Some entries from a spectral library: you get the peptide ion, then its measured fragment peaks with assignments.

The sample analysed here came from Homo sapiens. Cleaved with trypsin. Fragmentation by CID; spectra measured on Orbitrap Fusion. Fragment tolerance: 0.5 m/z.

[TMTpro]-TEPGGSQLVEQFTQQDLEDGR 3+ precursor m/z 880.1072
347.15 26 y3
451.36 13
476.23 27 y4
535.33 51 b2
536.33 18 b2+i
537.94 46 b8(2+)
538.74 21
587.42 42 b9(2+)
588.14 23
589.35 17 y5
652.11 15 b10(2+)
658.40 12
704.46 42 y6
705.39 23 y6+i
715.76 12
719.57 17
738.45 16
789.74 100 b12(2+)
790.52 33
798.85 18
830.68 15
831.62 20
832.38 42 y7
833.40 29
839.78 15 y14(2+) or b13(2+)
840.45 27
841.72 13
853.75 13
858.92 13
859.87 13
861.00 13
862.50 28
863.34 14
865.49 12
867.56 28
868.63 59
869.59 21
872.01 12
943.57 14
960.46 27 y8
961.48 27 b7
962.50 15 b7+i
968.42 51 b15(2+)
969.16 21
1025.85 23 b16(2+)
1026.67 15
1061.54 26 y9
1062.58 33
1074.63 20 b8
1075.64 15 b8+i
1082.43 28
1083.27 26
1137.97 14
1146.98 33 b18(2+)
1147.76 33
1173.71 35 b9
1174.68 31 b9+i
1175.59 12
1204.84 14
1208.61 15 y10
1209.54 14
1302.73 16 b10
1303.67 21
1431.79 13
Confidence: very high